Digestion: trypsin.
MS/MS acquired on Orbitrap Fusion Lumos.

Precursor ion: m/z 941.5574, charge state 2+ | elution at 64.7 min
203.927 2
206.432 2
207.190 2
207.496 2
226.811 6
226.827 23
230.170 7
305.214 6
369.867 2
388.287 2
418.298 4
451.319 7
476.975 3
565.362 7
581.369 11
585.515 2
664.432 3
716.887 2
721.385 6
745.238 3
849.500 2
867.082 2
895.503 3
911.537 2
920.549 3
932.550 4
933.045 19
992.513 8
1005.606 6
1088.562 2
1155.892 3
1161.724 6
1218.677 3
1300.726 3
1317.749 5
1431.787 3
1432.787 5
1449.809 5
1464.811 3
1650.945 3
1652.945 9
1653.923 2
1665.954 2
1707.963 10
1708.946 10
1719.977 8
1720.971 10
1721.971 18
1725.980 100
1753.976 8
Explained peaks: 451.319 -> y1 +K(+304.21) | 565.362 -> y2 +N | 664.432 -> y3 +V | 1161.724 -> y7 | 581.369 -> y7^2 | 1464.811 -> y10 +GMD | 418.298 -> b1 +(+304.21)-L | 721.385 -> b4 +GMD | 992.513 -> b6 +RD | 1218.677 -> b8 +II | 1317.749 -> b9 +V | 1431.787 -> b10 +N | 1088.562 -> b7-NH3 | 1300.726 -> b9-NH3 | 932.550 -> parent-H2O^2 | 933.045 -> parent-NH3^2 | 305.214 -> whole tag
Proposed sequence: (+304.21)-LGMDRDIIVNK(+304.21) (near certain)
PTMs: a TMTpro tag on the N-terminus and a TMTpro tag on K11 | Chemical formula: C70[13C]14H146N18[15N]4O23S | Calculated monoisotopic mass: 1881.1003 Da | Error: -0.0 ppm | Matched intensity: 27% | Backbone bonds with an ion: 6 of 10 | Residues the ladder does not order: G2-D4, R5-D6